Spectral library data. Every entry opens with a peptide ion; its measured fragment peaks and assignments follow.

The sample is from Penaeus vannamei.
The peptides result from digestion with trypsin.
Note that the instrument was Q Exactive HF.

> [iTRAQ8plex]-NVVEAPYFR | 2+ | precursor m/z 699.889
1094.563/100
175.119/79 = y(1)
419.247/77 = b(1)
203.183/73
653.340/61 = y(5)
751.315/61
201.181/59
221.193/53
392.170/53
219.192/48
881.454/40 = y(7)
141.093/39
323.217/38
648.348/36
110.071/35
195.113/32
159.103/31
183.149/31
147.111/30
1090.482/30
782.379/29 = y(6)
518.319/29 = b(2)
305.207/29
533.321/28
418.293/27
160.087/27
565.276/26 = y(4)-NH3
746.435/26 = b(4)
145.099/25
980.526/24 = y(8)
817.476/23 = b(5)
211.144/22
1256.656/21
451.311/21
880.341/20
617.387/20 = b(3)
205.191/20
582.303/20 = y(4)
305.159/19 = y(2)-NH3
143.101/18
Posterior probability: 0.99

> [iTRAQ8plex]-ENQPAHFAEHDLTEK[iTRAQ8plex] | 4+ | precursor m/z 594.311
110.071/100 = imm(H)
451.315/82 = y(1)
219.192/68
527.583/68 = b(11)+++
174.131/65
201.182/61
221.194/44
305.208/43
676.353/38 = b(3)
664.829/36 = b(9)++
173.127/35
681.406/35 = y(3)
580.358/33 = y(2)
434.253/32 = b(1)
141.093/30
145.100/30
203.183/29
147.110/28
156.077/26
143.101/25
548.289/24 = b(2)
321.201/23
160.088/23
478.276/23
159.103/22
163.111/22
491.254/18 = b(6)++
444.163/18
261.126/17
489.239/17 = b(10)+++
153.108/17
323.217/16
882.538/16
320.224/16
557.246/16
223.201/15
463.302/15
885.537/15
244.092/15
175.119/15
Posterior probability: 0.99

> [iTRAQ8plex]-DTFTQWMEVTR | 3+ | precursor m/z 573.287
451.313/100
159.091/95 = imm(W)
175.119/70 = y(1)
136.076/65
420.237/58 = b(1)
635.316/56 = y(5)
821.398/53 = y(6)
662.359/50
521.285/49 = b(2)
504.277/48 = y(4)
418.291/44
219.193/37
305.207/36
201.182/33
668.354/31 = b(3)
158.080/31
191.081/30
221.194/30
203.183/30
147.110/29
110.071/28
141.093/28
375.234/27 = y(3)
130.065/26
533.317/26
160.088/25
253.078/24
304.165/24
145.099/22
897.459/21 = b(5)
503.274/21 = b(2)-H2O
775.447/21
156.077/21
157.096/20
548.370/20
101.071/19 = imm(Q)
751.391/19 = b(4)-H2O
153.108/17
104.053/16 = imm(M)
637.418/16
Posterior probability: 0.99

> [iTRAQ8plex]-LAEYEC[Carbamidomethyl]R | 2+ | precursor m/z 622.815
201.182/100
940.414/85
219.192/76
110.071/75
175.120/64 = y(1)
451.311/58
163.110/55
305.206/53
335.148/52 = y(2)
136.075/52 = imm(Y)
827.339/52 = y(6)
157.096/51
418.294/50 = b(1)
145.099/48
203.183/47
160.087/43
143.101/40
158.080/39
253.078/35
221.194/35
147.109/35
1102.521/33
618.369/31 = b(3)
323.216/30
234.131/30
183.148/30
156.076/29
211.143/29
1100.531/27
205.189/26
947.506/25
141.093/24
318.119/24 = y(2)-NH3
139.086/24
159.103/23
223.200/22
315.133/22
627.250/21 = y(4)
592.317/21
512.258/20
Posterior probability: 0.95